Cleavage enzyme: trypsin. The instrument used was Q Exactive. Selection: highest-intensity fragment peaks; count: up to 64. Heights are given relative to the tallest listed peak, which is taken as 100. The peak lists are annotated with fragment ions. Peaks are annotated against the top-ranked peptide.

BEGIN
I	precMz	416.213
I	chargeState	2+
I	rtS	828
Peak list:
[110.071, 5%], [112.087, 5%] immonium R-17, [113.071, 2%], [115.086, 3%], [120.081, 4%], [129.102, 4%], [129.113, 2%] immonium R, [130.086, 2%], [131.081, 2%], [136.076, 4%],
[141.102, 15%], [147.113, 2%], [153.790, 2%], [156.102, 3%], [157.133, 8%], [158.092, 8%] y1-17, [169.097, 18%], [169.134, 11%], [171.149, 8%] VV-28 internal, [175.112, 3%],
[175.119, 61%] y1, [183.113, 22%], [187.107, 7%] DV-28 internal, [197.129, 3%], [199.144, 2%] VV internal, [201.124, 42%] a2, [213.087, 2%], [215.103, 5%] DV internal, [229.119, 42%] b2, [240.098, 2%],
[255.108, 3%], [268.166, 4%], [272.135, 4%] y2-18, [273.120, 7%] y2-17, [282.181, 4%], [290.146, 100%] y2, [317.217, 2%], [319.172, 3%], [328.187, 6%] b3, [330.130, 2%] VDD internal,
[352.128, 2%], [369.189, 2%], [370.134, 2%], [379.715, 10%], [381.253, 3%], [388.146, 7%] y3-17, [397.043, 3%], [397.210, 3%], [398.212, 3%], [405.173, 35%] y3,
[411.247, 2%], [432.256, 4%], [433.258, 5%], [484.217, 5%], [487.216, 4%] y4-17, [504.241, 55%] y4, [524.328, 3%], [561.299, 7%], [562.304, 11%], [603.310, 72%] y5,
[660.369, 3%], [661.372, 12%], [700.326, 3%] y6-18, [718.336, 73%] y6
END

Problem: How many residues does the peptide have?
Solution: A total of 7 residues.

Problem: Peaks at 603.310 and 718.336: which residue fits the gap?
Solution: Spacing 115.026 -> aspartate (D), residue mass 115.027.

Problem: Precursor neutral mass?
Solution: Take the m/z, subtract 1.00728, multiply what remains by 2, and you get 830.411 Da.

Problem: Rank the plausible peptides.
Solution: LDVVDDR 99%
Likely also present: RDPDPNSAEC(+57.02)LHVR (4+), giving b3 369.189, y3 411.247, b4 484.217, y4 524.328